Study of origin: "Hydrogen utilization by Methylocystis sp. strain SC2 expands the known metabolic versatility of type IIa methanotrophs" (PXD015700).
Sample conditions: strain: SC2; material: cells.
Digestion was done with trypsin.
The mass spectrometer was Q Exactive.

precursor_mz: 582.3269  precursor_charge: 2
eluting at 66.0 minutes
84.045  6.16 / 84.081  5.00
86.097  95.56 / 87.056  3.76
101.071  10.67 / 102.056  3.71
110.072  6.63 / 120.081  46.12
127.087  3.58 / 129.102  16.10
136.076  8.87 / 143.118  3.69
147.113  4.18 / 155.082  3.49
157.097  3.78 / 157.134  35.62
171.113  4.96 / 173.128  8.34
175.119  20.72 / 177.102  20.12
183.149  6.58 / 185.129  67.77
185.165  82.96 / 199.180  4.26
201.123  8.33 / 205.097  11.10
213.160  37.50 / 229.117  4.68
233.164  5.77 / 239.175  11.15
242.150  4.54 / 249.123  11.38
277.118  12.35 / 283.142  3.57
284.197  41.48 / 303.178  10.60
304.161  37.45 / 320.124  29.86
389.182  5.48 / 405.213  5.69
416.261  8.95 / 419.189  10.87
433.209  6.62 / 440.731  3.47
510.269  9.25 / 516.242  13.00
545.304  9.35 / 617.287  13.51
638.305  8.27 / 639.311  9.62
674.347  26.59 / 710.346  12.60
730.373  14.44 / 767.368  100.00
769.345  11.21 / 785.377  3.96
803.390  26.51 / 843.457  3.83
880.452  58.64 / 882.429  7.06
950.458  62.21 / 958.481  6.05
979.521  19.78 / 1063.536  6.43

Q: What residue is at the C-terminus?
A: Arginine, symbol R.

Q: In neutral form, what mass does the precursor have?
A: It is 1162.639 Da, since (m/z − 1.00728) × 2 gives that value.

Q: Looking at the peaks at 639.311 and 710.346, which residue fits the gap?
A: A difference of 71.035 is observed; it matches alanine (A), residue mass 71.037.

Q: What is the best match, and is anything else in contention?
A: ALVIGAETFSR
How sure: 0.99

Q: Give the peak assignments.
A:
| m/z | ion |
|---|---|
| 84.045 | imm(E-H2O) |
| 86.097 | imm(L/I) |
| 102.056 | imm(E) |
| 120.081 | imm(F) |
| 143.118 | int(IG-CO) |
| 157.134 | a2+ |
| 171.113 | int(IG) |
| 175.119 | y1+ |
| 185.129 | b2+ |
| 185.165 | int(LV-CO) |
| 213.160 | int(LV) |
| 242.150 | int(IGA) |
| 249.123 | int(TF) |
| 284.197 | b3+ |
| 440.731 | y8++ |
| 510.269 | y4+ |
| 639.311 | y5+ |
| 710.346 | y6+ |
| 767.368 | y7+ |
| 880.452 | y8+ |
| 979.521 | y9+ |
Likely interfering peptide: GPQLMGGYWR (2+), giving b2+ 155.082, b3+ 283.142, y5+ 638.305, y6+ 769.345, y7+ 882.429